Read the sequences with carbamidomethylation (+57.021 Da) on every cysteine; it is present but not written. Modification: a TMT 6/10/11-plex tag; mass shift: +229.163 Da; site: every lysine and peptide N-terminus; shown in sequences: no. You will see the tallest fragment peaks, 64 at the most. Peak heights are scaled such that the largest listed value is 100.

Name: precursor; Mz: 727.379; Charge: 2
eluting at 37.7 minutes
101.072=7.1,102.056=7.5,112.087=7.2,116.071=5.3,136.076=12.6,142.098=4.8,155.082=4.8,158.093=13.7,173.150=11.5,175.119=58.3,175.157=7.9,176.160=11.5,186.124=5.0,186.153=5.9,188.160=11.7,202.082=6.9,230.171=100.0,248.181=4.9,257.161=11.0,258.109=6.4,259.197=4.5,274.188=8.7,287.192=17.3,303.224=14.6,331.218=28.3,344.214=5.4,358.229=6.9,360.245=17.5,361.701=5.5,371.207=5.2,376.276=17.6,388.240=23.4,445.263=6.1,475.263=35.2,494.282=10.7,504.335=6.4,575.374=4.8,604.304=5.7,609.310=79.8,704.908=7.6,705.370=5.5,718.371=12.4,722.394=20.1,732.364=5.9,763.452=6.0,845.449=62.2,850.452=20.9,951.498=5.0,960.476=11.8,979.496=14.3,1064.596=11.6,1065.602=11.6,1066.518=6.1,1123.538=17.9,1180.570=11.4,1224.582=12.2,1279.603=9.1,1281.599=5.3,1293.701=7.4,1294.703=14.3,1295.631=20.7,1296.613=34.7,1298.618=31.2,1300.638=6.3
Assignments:
m/z 175.119: y1 +R
m/z 274.188: y2 +V
m/z 475.263: y4 +SN
m/z 604.304: y5 +E
m/z 732.364: y6 +Q
m/z 845.449: y7 +L
m/z 960.476: y8 +D
m/z 1123.538: y9 +Y
m/z 331.218: b1 +T
m/z 494.282: b2 +Y
m/z 609.310: b3 +D
m/z 722.394: b4 +L
m/z 850.452: b5 +Q
m/z 979.496: b6 +E
m/z 1066.518: b7 +S
m/z 1180.570: b8 +N
m/z 158.093: y1-NH3
m/z 257.161: y2-NH3
m/z 371.207: y3-NH3
m/z 303.224: a1
m/z 951.498: a6
m/z 718.371: precursor-H2O^2
m/z 202.082: internal-SN
m/z 258.109: internal-QE
m/z 101.072: immonium Q
m/z 102.056: immonium E
m/z 112.087: immonium R-NH3
m/z 136.076: immonium Y
m/z 230.171: tag ion
Top candidate: TYDLQESNVR [secure]
Molecular formula: C59[13C]4H101N16[15N]O22; Calculated monoisotopic mass: 1452.7412 Da; Matched intensity: 62%; Backbone bonds with an ion: 9 of 9; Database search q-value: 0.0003; Observed mass: 1452.743 Da

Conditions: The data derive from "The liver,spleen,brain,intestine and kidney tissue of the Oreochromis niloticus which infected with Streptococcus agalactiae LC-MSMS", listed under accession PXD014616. The origin of the sample is Oreochromis niloticus niloticus. Experimental condition: fraction: 5. The peptides result from digestion with trypsin. Mass spectrometer: Q Exactive. Fragmentation method: HCD.